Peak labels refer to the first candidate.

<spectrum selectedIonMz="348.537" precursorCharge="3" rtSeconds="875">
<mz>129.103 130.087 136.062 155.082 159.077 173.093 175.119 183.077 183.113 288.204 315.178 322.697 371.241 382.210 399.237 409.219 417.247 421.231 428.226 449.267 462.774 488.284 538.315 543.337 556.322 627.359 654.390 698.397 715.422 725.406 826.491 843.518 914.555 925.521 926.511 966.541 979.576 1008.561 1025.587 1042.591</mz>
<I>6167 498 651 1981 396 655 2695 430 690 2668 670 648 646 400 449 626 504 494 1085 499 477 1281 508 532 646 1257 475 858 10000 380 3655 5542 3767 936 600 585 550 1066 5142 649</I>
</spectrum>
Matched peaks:
| m/z | ion |
|---|---|
| 175.119 | y1 |
| 288.204 | y2 |
| 417.247 | y3 |
| 488.284 | y4 |
| 322.697 | y5^2 |
| 715.422 | y6 |
| 843.518 | y7 |
| 914.555 | y8 |
| 556.322 | b5 |
| 627.359 | b6 |
| 399.237 | y3-H2O |
| 698.397 | y6-NH3 |
| 826.491 | y7-NH3 |
| 449.267 | y8-NH3^2 |
| 183.077 | b2-H2O |
| 382.210 | b4-H2O |
| 538.315 | b5-H2O |
| 173.093 | a2 |
| 428.226 | internal ARAE |
Proposed peptide: EAKARAEIR (firm)
PTMs: none | Elemental formula: C43H78N16O14 | Monoisotopic mass: 1042.5883 Da | Share of listed intensity explained: 61% | Protein's organism: Homo sapiens

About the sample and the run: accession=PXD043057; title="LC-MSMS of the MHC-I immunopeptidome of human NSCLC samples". The sample material stems from Homo sapiens. The analysis was done without digesting the sample with a protease. These spectra were measured on orbitrap.